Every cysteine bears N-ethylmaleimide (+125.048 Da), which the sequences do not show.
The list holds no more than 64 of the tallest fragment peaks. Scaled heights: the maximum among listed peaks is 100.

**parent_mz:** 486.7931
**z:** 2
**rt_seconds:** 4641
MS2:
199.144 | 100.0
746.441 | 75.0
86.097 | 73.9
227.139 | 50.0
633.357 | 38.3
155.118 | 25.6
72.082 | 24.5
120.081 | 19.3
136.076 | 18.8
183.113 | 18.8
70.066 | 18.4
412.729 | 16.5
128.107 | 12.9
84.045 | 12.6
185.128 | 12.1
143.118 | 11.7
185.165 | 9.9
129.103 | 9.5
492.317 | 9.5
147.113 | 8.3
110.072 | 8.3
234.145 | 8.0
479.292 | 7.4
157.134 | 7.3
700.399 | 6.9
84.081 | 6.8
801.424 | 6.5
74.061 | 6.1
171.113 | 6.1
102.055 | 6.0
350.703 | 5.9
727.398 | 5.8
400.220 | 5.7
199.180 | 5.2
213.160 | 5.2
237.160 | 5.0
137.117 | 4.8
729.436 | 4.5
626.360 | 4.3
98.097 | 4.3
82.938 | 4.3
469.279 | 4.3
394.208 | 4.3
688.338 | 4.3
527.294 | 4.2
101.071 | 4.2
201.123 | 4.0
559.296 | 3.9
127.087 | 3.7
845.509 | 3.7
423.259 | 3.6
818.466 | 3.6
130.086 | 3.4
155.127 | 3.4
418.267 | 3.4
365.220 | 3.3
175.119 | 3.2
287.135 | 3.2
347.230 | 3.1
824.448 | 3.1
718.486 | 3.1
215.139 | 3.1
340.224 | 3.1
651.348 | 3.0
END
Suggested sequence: (+26.02)-TVISQALSK - 0.70
Neutral mass: 971.572 Da
Fragment assignments: 199.144 -> a2, 746.441 -> y7, 86.097 -> imm L/I, 227.139 -> b2, 633.357 -> y6, 72.082 -> imm V, 84.045 -> imm Q-NH3, 185.128 -> int(AL), 185.165 -> int(VI-CO), 129.103 -> y1-H2O, 147.113 -> y1, 234.145 -> y2, 157.134 -> int(AL-CO), 84.081 -> imm K-NH3, 74.061 -> imm T, 400.220 -> int(ISQA), 213.160 -> int(VI), 101.071 -> imm Q, 201.123 -> y4-NH3(2+), 845.509 -> y8, 423.259 -> y8(2+), 130.086 -> y1-NH3, 418.267 -> y4, 287.135 -> int(SQA), 347.230 -> y3, 340.224 -> b3

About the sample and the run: Organism(s): Drosophila melanogaster. Sample conditions: strain: S2R+; material: cells; silac mix: Hakai knockdown (heavy) vs lacZ control knockdown (light), forward. Enzyme used for proteolysis: trypsin. Instrument used: Q Exactive Plus. Fragmentation used: HCD.